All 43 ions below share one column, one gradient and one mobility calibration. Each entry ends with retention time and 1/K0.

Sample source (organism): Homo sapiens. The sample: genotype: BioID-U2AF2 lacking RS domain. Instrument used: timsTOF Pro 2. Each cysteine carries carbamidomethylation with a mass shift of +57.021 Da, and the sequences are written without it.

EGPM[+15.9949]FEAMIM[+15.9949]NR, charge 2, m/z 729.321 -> 1/K0 1.005, RT 62.2 min
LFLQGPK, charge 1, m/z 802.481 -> 1/K0 1.103, RT 51.0 min
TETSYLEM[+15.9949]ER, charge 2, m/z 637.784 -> 1/K0 0.957, RT 39.9 min
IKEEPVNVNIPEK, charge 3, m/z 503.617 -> 1/K0 0.840, RT 49.9 min
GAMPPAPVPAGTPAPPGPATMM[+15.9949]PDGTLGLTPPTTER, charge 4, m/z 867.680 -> 1/K0 1.132, RT 84.6 min
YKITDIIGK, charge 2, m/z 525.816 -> 1/K0 0.880, RT 58.3 min
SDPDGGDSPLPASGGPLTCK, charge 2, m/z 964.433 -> 1/K0 1.138, RT 58.5 min
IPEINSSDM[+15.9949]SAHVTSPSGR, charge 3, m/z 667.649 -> 1/K0 0.935, RT 45.4 min
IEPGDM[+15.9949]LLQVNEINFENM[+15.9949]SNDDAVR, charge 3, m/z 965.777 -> 1/K0 1.020, RT 84.0 min
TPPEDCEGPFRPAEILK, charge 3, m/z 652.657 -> 1/K0 0.931, RT 65.7 min
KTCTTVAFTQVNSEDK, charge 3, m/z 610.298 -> 1/K0 0.905, RT 41.7 min
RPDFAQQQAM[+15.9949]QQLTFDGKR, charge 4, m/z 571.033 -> 1/K0 0.871, RT 48.7 min
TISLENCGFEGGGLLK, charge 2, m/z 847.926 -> 1/K0 1.086, RT 76.2 min
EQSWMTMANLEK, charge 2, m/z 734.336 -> 1/K0 1.018, RT 70.5 min
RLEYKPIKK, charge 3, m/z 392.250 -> 1/K0 0.744, RT 14.0 min
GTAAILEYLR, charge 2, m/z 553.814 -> 1/K0 0.938, RT 75.4 min
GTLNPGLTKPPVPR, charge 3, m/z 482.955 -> 1/K0 0.845, RT 52.0 min
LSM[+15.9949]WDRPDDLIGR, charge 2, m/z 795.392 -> 1/K0 1.081, RT 61.4 min
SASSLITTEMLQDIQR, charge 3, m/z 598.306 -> 1/K0 0.855, RT 82.6 min
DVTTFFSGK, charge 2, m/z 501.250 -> 1/K0 0.824, RT 65.2 min
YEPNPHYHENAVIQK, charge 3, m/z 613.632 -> 1/K0 0.877, RT 34.3 min
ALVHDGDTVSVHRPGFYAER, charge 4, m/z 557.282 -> 1/K0 0.874, RT 46.9 min
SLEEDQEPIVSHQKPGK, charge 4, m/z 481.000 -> 1/K0 0.814, RT 34.9 min
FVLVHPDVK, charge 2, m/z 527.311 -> 1/K0 0.891, RT 52.6 min
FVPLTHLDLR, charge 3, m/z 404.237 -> 1/K0 0.801, RT 66.2 min
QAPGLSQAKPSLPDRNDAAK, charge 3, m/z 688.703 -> 1/K0 0.937, RT 41.3 min
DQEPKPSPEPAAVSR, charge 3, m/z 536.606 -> 1/K0 0.858, RT 34.2 min
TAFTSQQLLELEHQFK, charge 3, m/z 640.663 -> 1/K0 0.927, RT 77.1 min
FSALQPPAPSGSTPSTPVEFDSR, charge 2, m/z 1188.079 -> 1/K0 1.269, RT 73.9 min
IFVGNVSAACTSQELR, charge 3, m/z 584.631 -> 1/K0 0.884, RT 61.9 min
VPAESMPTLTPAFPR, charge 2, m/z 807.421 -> 1/K0 1.058, RT 75.1 min
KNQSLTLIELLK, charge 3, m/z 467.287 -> 1/K0 0.795, RT 75.9 min
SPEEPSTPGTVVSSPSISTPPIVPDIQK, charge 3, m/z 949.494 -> 1/K0 1.053, RT 81.6 min
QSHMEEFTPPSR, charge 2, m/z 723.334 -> 1/K0 1.005, RT 39.4 min
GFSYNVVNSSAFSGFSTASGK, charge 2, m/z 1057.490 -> 1/K0 1.217, RT 78.9 min
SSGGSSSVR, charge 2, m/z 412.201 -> 1/K0 0.750, RT 8.9 min
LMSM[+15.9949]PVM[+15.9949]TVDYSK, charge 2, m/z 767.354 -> 1/K0 1.023, RT 52.7 min
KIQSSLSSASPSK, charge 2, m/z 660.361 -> 1/K0 0.966, RT 28.1 min
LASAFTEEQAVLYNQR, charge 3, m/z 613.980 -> 1/K0 0.895, RT 69.1 min
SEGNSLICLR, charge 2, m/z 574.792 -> 1/K0 0.945, RT 56.3 min
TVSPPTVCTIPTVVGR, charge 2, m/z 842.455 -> 1/K0 1.091, RT 70.1 min
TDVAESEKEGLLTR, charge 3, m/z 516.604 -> 1/K0 0.842, RT 45.0 min
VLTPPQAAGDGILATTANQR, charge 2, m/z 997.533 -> 1/K0 1.186, RT 67.7 min